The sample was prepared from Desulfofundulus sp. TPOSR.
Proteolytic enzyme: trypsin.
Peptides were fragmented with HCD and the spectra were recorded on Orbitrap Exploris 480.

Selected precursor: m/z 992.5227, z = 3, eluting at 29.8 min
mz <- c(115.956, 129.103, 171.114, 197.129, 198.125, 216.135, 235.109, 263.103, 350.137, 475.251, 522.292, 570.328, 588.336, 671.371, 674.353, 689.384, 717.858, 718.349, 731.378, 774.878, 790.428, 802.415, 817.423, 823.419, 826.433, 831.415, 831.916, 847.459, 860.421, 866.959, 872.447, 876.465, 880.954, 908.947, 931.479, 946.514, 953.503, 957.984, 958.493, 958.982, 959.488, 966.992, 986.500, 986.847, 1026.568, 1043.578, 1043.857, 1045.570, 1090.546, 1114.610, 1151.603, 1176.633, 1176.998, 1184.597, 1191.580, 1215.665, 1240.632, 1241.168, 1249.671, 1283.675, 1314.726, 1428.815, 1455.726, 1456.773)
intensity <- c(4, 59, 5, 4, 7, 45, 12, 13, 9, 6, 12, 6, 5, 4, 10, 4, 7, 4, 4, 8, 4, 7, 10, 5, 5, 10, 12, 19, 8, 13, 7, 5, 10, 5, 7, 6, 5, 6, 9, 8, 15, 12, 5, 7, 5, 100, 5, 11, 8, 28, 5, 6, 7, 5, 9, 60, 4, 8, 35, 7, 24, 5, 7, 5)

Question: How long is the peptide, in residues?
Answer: Its length is 28 residues.

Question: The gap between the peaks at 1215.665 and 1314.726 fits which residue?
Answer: The residue mass of valine (V) is 99.068, which matches the gap of 99.061.

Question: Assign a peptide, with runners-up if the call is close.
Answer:
1. DFSKPVGEVMTKDNLVTAPVGTTLEQAK - 0.99

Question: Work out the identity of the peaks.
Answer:
1043.578  y10
1215.665  y12
129.103  y1-H2O
216.135  int(SK)
1249.671  y24++
1114.610  y11
1314.726  y13
847.459  y8
959.488  b9
263.103  b2
966.992  b18++
235.109  a2
522.292  y10++
831.916  b15++ iso1
831.415  b15++
674.353  b6
880.954  b16++
1191.580  b11
350.137  b3
958.493  b18-NH3++
1090.546  b10
774.878  b14++
1241.168  y24-NH3++
860.421  b8
872.447  b16-NH3++
198.125  int(SK-H2O)
931.479  b17++
717.858  b13++
986.847  parent-NH3+++
475.251  y4
946.514  y9
957.984  b18-H2O++
570.328  y5-H2O
588.336  y5
1151.603  y22++
671.371  y6-H2O
731.378  b7
790.428  y7
689.384  y6
197.129  int(PV)

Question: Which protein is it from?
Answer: Inosine-5'-monophosphate dehydrogenase (guaB, A0A1M6CIL3, Desulfofundulus thermosubterraneus), residues 146 to 173.

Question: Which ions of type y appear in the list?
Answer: y4, y5, y6, y7, y8, y9, y10, y11, y12, y13, y22 and y24.

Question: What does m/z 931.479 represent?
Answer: The ion observed at m/z 931.479 is b17++. It represents the first 17 residues (DFSKPVGEVMTKDNLVT), charge 2+.

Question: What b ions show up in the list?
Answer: b2, b3, b6, b7, b8, b9, b10, b11, b13, b14, b15, b16, b17 and b18.